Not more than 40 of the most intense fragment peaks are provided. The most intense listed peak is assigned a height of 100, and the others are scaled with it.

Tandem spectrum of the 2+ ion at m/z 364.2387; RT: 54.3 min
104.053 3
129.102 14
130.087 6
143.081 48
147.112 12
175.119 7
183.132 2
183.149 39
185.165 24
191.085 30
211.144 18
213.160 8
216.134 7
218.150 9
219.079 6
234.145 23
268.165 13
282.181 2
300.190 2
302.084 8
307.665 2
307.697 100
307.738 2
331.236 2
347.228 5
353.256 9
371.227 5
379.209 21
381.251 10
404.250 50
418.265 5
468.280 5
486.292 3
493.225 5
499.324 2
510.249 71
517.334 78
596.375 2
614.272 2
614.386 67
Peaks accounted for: 147.112 y1, 234.145 y2, 347.228 y3, 404.250 y4, 517.334 y5, 614.386 y6, 307.697 y6++, 211.144 b2, 381.251 b4, 129.102 y1-H2O, 130.087 y1-NH3, 216.134 y2-H2O, 499.324 y5-H2O, 596.375 y6-H2O, 183.149 a2, 353.256 a4, 268.165 internal PIG, 371.227 internal IGIS, 468.280 internal PIGIS
Leading candidate: LPIGISK
Posterior probability: 0.99
Elemental formula: C34H62N8O9
Monoisotopic mass: 726.4640 Da
Error: -1.5 ppm
Explained intensity: 64%
Backbone bonds with an ion: 6 of 6
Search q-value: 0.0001
Measured neutral mass: 726.463 Da

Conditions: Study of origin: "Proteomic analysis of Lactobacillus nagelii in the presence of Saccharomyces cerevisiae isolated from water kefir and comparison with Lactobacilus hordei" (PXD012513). Recorded for this sample: organism: Liquorilactobacillus hordei; strain: TMW 1.1822; material: whole culture cells; treatment: none (single culture); time: 10 hour; medium: water kefir medium. Proteolysis was carried out with trypsin. Instrument and fragmentation method: Q Exactive HF, HCD.